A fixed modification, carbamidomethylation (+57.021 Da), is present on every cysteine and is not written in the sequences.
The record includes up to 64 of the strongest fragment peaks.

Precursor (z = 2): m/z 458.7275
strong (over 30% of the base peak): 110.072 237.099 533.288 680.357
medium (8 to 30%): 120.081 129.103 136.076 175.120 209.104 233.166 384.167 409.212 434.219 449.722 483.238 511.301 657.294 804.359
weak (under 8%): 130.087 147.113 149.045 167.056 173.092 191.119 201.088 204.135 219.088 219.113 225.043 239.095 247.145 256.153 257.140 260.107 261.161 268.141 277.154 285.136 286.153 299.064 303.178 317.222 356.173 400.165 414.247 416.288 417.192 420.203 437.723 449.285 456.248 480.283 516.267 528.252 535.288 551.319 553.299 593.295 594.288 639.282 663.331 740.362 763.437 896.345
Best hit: (ac)-GHFVMQR (0.99)
Modified residues: acetylation on the N-terminus
Theoretical neutral mass: 915.4385 Da
Error: +2.1 ppm
Protein match: Fibulin-7 (FBLN7, Q53RD9)
Position in protein: 382-388
Precursor neutral mass: 915.440 Da
Explained peaks:
imm(H) 110.072
imm(F) 120.081
y_1 175.120
a_2 209.104
b_2-H2O 219.088
b_2 237.099
int. FV 247.145
int. HF-CO 257.140
int. MQ 260.107
int. HF 285.136
y_2-NH3 286.153
y_2 303.178
a_3 356.173
b_3 384.167
y_6++ 409.212
y_3-NH3 417.192
y_3 434.219
prec-H2O++ 449.722
b_4 483.238
y_4 533.288
y_5-NH3 663.331
y_5 680.357

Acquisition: organism=Homo sapiens. Protease: trypsin. Precursors were fragmented using HCD.